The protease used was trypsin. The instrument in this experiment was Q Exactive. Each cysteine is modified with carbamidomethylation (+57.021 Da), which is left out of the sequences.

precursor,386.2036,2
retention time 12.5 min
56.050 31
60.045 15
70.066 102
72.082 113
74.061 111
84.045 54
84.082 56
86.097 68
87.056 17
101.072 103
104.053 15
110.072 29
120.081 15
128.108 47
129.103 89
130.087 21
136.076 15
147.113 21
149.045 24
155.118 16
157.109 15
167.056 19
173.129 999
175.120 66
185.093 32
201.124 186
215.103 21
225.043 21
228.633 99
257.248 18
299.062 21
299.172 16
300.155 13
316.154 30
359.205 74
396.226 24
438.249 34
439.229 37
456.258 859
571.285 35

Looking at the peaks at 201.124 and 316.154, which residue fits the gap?
The residue matching the gap of 115.030 is aspartate (D), residue mass 115.027.

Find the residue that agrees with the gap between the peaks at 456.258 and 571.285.
The residue matching the gap of 115.027 is aspartate (D), residue mass 115.027.

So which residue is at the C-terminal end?
Arginine, R.

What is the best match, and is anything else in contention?
  TVDPPSR (prob. 0.95)

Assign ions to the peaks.
imm(S) 60.05, imm(P) 70.07, imm(V) 72.08, a1 74.06, y1-H2O 157.11, a2 173.13, y1 175.12, internal PS 185.09, b2 201.12, internal VD 215.10, y4++ 228.63, b3 316.15, y3 359.21, y4-H2O 438.25, y4-NH3 439.23, y4 456.26, y5 571.29

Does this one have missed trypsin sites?
No missed cleavages.

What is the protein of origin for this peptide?
arginyltransferase (MDCFG202_LOCUS259991, A0A9N8WR09, Gibberella zeae), residues 662 to 668 (not unique: other genes encoding it, 1).

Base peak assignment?
Ion a2 is the peak at m/z 173.129: the first 2 residues (TV), charge 1+, minus CO.

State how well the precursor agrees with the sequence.
The mass error is +0.5 ppm, as the calculated m/z is 386.2034.